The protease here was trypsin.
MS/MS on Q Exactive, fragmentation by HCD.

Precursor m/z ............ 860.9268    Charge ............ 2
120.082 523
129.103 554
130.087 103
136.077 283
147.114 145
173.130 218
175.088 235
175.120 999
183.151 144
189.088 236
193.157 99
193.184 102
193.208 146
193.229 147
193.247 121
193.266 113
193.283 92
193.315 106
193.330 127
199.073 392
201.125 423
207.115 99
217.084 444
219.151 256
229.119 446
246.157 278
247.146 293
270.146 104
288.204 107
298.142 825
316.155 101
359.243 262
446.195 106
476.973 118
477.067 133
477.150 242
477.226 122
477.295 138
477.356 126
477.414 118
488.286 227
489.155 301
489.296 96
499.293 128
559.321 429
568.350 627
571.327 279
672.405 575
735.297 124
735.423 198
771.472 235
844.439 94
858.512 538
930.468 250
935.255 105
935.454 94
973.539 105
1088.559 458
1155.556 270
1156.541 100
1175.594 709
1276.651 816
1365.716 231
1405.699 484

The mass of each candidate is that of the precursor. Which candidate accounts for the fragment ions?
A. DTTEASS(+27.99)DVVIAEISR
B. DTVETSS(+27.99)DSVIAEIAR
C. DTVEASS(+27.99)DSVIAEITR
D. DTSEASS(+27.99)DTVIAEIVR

(B)
For the b and y ions, the match counts are 2 for A, 15 for B, 5 for C and 2 for D.

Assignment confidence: strong, 90%
Marked peaks:
ion	m/z
y1	175.120
b3-H2O	298.142
y12	1276.651
y11	1175.594
y6	672.405
y8	858.512
y13	1405.699
y10	1088.559
int VE	229.119
b2	217.084
y5	559.321
int TV	201.125
b2-H2O	199.073
y2	246.157
y3	359.243
a2	189.088
y7	771.472
y4	488.286
int TV-CO	173.130
y9	973.539
b3	316.155